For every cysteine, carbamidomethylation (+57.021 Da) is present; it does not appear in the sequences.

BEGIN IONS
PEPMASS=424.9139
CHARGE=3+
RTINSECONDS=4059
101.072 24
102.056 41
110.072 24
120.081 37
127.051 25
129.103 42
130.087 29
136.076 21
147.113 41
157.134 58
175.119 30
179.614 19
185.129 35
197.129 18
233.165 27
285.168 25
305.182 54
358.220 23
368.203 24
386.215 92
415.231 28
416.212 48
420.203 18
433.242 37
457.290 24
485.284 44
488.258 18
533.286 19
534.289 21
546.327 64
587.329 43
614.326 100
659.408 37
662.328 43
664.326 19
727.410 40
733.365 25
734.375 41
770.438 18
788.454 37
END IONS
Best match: RQTVELLQGTK
Match confidence: confident, 99%
Chemical formula: C54H97N17O18
Calculated monoisotopic mass: 1271.7197 Da
Error: +0.1 ppm
Cleavages seen: 8 of 10
From protein: Protein bicaudal C homolog 1 (BICC1, Q9H694)
Residues: 657-667
Protein's organism: Homo sapiens
Measured neutral mass: 1271.720 Da
Stretches of unproven order: R1-Q2, G9-T10
What each peak is: immonium Q 101.07 | immonium E 102.06 | y1-H2O 129.10 | y1-NH3 130.09 | y1 147.11 | b2 285.17 | y3 305.18 | a3 358.22 | b3-H2O 368.20 | b3 386.22 | y4-H2O 415.23 | y4-NH3 416.21 | y4 433.24 | a4 457.29 | b4 485.28 | y5 546.33 | b5 614.33 | y6 659.41 | b6 727.41 | y7-H2O 770.44 | y7 788.45

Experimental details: Sampled organism(s): Homo sapiens. Which fragmentation method? HCD.